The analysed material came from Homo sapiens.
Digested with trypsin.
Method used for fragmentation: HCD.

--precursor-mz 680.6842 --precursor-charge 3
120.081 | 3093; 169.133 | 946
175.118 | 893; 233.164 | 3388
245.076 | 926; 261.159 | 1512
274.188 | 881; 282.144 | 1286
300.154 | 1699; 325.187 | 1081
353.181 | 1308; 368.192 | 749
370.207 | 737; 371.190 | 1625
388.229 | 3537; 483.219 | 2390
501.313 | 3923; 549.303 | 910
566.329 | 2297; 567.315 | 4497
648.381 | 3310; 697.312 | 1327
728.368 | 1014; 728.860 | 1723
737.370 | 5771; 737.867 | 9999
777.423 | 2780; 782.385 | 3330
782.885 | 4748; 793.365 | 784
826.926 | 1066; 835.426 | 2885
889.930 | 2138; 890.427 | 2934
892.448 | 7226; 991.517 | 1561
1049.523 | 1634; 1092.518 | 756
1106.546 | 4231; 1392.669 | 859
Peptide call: Q[Deamidated]GLAPVPNGVDVDEFINVR
Confidence in the match: fairly confident
Other possibilities: QGLAPVPN[Deamidated]GVDVDEFINVR [doubtful]
The fragments leave the site open.
Formula: C90H142N24O30; Theoretical neutral mass: 2039.0324 Da; Intensity explained: 77%; Backbone bonds with an ion: 13 of 18; Protein: Cadherin-8 (CDH8, P55286); Location: 710-728; Species: Homo sapiens; Precursor neutral mass: 2039.031 Da
Peaks accounted for (best match):
120.081 | 3093 immonium F; 169.133 | 946 ?
175.118 | 893 y1; 233.164 | 3388 int(FI-CO)
245.076 | 926 int(DE); 261.159 | 1512 int(FI)
274.188 | 881 y2; 282.144 | 1286 b3-H2O
300.154 | 1699 b3; 325.187 | 1081 ?
353.181 | 1308 b4-H2O; 368.192 | 749 int(VPNG)
370.207 | 737 ?; 371.190 | 1625 b4
388.229 | 3537 y3; 483.219 | 2390 int(PNGVD)
501.313 | 3923 y4; 549.303 | 910 b6-H2O
566.329 | 2297 ?; 567.315 | 4497 b6
648.381 | 3310 y5; 697.312 | 1327 ?
728.368 | 1014 y13-H2O++; 728.860 | 1723 y13-NH3++
737.370 | 5771 y13++; 737.867 | 9999 y13++ iso1
777.423 | 2780 y6; 782.385 | 3330 ?
782.885 | 4748 ?; 793.365 | 784 ?
826.926 | 1066 ?; 835.426 | 2885 b9
889.930 | 2138 ?; 890.427 | 2934 ?
892.448 | 7226 y7; 991.517 | 1561 y8
1049.523 | 1634 b11; 1092.518 | 756 ?
1106.546 | 4231 y9; 1392.669 | 859 b14